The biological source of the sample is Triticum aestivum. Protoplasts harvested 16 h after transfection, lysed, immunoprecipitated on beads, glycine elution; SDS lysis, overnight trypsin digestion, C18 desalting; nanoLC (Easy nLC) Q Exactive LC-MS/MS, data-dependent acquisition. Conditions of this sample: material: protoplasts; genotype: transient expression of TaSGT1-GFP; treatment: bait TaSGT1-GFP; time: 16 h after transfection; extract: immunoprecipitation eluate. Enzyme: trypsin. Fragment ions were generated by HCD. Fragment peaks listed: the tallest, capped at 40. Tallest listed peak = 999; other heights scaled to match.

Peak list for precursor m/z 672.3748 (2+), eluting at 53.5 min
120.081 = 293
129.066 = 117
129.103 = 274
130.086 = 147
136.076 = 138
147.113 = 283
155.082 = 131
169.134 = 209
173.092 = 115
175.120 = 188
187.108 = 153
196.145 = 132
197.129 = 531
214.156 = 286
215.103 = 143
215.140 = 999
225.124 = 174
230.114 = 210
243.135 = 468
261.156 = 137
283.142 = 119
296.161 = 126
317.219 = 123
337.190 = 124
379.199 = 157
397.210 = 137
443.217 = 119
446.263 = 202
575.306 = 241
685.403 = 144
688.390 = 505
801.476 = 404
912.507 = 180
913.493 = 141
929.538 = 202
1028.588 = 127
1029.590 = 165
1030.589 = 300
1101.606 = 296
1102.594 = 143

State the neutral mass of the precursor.
It is 1342.735 Da, since (m/z − 1.00728) × 2 gives that value.

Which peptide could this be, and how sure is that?
  ELATQILEEAVK	0.99

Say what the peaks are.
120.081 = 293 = unknown
129.066 = 117 = unknown
129.103 = 274 = y1-H2O
130.086 = 147 = y1-NH3
136.076 = 138 = unknown
147.113 = 283 = y1
155.082 = 131 = internal AT-H2O
169.134 = 209 = unknown
173.092 = 115 = internal AT
175.120 = 188 = unknown
187.108 = 153 = unknown
196.145 = 132 = unknown
197.129 = 531 = unknown
214.156 = 286 = unknown
215.103 = 143 = unknown
215.140 = 999 = a2
225.124 = 174 = b2-H2O
230.114 = 210 = internal TQ
243.135 = 468 = b2
261.156 = 137 = unknown
283.142 = 119 = unknown
296.161 = 126 = b3-H2O
317.219 = 123 = y3
337.190 = 124 = unknown
379.199 = 157 = unknown
397.210 = 137 = b4-H2O
443.217 = 119 = internal LEEA
446.263 = 202 = y4
575.306 = 241 = y5
685.403 = 144 = unknown
688.390 = 505 = y6
801.476 = 404 = y7
912.507 = 180 = y8-NH3
913.493 = 141 = unknown
929.538 = 202 = y8
1028.588 = 127 = unknown
1029.590 = 165 = unknown
1030.589 = 300 = y9
1101.606 = 296 = unknown
1102.594 = 143 = unknown

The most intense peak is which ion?
The ion observed at m/z 215.140 is a2. It represents the first 2 residues (EL), charge 1+, minus CO.

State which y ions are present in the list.
y1, y3, y4, y5, y6, y7, y8 and y9.

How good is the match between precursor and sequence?
By calculation the m/z is 672.3745, which means an error of +0.5 ppm.

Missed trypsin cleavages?
The peptide contains none.